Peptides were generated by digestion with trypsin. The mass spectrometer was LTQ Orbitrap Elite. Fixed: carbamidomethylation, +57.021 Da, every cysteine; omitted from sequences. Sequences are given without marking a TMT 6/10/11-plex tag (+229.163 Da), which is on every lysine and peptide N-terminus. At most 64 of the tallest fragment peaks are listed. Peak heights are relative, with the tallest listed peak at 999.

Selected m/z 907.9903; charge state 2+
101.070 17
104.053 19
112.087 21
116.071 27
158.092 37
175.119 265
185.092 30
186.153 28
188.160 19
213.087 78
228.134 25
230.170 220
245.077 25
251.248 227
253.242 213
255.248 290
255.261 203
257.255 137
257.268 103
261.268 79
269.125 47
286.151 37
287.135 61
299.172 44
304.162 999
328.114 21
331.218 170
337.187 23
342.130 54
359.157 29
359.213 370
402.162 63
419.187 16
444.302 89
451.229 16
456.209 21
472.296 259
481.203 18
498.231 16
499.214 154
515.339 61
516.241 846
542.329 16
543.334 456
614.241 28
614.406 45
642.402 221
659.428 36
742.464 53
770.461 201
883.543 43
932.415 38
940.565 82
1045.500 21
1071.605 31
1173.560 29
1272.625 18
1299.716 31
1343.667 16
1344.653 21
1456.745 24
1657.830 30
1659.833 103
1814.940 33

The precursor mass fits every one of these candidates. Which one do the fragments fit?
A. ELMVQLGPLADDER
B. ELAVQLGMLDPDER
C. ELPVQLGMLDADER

Option: B; peptide: ELAVQLGMLDPDER.

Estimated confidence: 90%
Annotated peaks: 304.162 -> y2, 516.241 -> y4, 543.334 -> b3, 359.213 -> b1, 175.119 -> y1, 472.296 -> b2, 642.402 -> b4, 230.170 -> tag ion, 770.461 -> b5, 331.218 -> a1, 499.214 -> y4-NH3, 444.302 -> a2, 940.565 -> b7, 213.087 -> int. DP, 402.162 -> y3-NH3, 287.135 -> y2-NH3, 515.339 -> a3, 342.130 -> int. PDE, 742.464 -> a5, 614.406 -> a4, 299.172 -> int. AVQ, 883.543 -> b6, 932.415 -> y8, 158.092 -> y1-NH3, 286.151 -> y2-H2O, 1814.940 -> precursor, 1071.605 -> b8, 1299.716 -> b10, 185.092 -> int. DP-CO, 1173.560 -> y10, 614.241 -> y5-NH3, 228.134 -> int. VQ, 245.077 -> int. DE, 1456.745 -> y13, 1045.500 -> y9, 112.087 -> R-NH3 immonium, 328.114 -> int. DPD, 104.053 -> M immonium, 1272.625 -> y11, 101.070 -> Q immonium, 498.231 -> y4-H2O, 419.187 -> y3, 1343.667 -> y12